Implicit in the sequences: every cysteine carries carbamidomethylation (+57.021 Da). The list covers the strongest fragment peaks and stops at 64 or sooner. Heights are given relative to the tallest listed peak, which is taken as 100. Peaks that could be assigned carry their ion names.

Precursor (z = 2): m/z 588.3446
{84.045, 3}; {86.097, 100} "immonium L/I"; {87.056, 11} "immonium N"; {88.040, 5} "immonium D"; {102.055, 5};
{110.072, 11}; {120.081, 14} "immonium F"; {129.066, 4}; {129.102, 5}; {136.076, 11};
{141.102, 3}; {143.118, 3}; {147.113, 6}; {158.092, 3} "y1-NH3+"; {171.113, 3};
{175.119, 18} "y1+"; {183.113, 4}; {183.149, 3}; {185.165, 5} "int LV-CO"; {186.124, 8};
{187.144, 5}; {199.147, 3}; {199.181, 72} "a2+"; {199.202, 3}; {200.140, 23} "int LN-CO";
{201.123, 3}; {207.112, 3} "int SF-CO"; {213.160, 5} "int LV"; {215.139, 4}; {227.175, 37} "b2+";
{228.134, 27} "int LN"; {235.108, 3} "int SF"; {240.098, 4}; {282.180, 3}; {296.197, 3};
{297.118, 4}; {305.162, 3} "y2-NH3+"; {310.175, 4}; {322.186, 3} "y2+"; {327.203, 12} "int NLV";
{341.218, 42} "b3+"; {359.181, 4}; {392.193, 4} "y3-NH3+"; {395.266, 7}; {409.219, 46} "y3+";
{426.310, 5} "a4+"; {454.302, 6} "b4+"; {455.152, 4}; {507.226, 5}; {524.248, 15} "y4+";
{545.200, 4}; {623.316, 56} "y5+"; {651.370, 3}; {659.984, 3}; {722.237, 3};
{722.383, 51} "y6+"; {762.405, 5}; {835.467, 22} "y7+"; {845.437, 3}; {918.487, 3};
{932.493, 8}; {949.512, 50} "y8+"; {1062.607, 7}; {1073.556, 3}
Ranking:
1. LLNLVVDSFR (99%)
Modified residues: none | Chemical formula: C54H90N14O15 | Theoretical neutral mass: 1174.6710 Da | Error: +3.1 ppm | Explained intensity: 80% | Cleavages seen: 8 of 9 | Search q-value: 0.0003 | Taxon: Caenorhabditis elegans | Observed mass: 1174.675 Da | Residues the ladder does not order: none

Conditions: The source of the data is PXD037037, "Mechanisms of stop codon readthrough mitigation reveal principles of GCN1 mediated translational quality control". Species in the dataset: Caenorhabditis elegans and Homo sapiens. Protein digestion was performed with trypsin. Spectra from Q Exactive HF, fragmentation method HCD.